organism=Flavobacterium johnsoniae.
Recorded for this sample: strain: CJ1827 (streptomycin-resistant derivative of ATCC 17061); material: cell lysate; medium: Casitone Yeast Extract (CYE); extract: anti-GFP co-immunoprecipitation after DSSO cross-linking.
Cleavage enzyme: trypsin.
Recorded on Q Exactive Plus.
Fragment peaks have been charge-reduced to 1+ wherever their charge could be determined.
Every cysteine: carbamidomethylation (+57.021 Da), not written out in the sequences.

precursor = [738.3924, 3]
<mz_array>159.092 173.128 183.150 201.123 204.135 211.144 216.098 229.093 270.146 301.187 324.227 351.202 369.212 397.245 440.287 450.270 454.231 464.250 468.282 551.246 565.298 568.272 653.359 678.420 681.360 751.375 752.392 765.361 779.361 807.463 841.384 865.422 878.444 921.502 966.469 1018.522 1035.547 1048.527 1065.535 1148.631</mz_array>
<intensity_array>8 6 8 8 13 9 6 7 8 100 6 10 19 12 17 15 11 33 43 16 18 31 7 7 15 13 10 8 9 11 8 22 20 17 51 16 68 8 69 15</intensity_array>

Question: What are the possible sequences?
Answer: APTVVPLENNIVTNWTYPGK
Estimated confidence: 99%

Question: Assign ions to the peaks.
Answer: {"301.187": "y3", "1065.535": "y9", "1035.547": "b10", "966.469": "y8", "468.282": "b5", "464.250": "y4", "568.272": "PLENN internal", "865.422": "y7", "369.212": "b4", "565.298": "y5", "440.287": "a5", "921.502": "b9", "1018.522": "b10-17", "1148.631": "b11", "681.360": "PLENNI internal", "450.270": "b5-18", "204.135": "y2", "751.375": "y6", "397.245": "PTVV internal", "454.231": "PLEN internal", "807.463": "b8", "351.202": "b4-18", "211.144": "PL internal", "201.123": "TV internal", "270.146": "b3", "159.092": "imm. W", "183.150": "PL-28 internal", "229.093": "NN internal", "678.420": "b7", "173.128": "TV-28 internal", "216.098": "TN internal"}

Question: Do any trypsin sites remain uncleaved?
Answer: Zero missed sites.